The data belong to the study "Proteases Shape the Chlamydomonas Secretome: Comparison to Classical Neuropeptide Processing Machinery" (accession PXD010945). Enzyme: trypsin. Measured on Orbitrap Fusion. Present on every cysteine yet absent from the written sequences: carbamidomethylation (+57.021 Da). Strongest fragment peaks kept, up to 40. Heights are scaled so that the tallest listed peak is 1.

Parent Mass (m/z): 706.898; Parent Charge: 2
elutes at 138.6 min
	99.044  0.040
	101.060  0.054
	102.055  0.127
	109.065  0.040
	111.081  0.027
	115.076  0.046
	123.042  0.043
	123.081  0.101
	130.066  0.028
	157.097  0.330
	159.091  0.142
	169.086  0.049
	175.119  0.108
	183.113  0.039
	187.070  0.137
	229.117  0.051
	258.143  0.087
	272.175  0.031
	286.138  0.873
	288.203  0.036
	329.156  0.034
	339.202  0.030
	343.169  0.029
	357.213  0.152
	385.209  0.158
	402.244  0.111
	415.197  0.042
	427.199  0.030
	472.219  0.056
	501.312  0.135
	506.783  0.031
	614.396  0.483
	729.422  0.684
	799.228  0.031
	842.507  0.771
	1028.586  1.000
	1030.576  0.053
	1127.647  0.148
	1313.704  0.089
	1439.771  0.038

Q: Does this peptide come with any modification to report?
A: No modifications to list.

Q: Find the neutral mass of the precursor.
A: From (m/z − 1.00728) × 2 we get 1411.781 Da.

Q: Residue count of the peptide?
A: Residues: 12.

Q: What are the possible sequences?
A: {"VGEVWLDLVNLR": "99%"}

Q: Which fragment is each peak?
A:
* 102.055 = imm E
* 157.097 = b2
* 159.091 = imm W
* 175.119 = y1
* 187.070 = internal GE
* 229.117 = internal EV
* 258.143 = a3
* 286.138 = b3
* 288.203 = y2
* 357.213 = a4
* 385.209 = b4
* 402.244 = y3
* 415.197 = internal EVW
* 472.219 = internal GEVW
* 501.312 = y4
* 614.396 = y5
* 729.422 = y6
* 842.507 = y7
* 1028.586 = y8
* 1127.647 = y9
* 1313.704 = y11

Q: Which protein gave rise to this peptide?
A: Poly A polymerase head domain-containing protein (CHLRE_17g726100v5, A0A2K3CQM2), residues 214 to 225.

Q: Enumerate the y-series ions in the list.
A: y1, y2, y3, y4, y5, y6, y7, y8, y9 and y11.

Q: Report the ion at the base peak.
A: The annotation at m/z 1028.586 is y8, which stands for the last 8 residues (WLDLVNLR), charge 1+.

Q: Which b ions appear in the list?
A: b2, b3 and b4.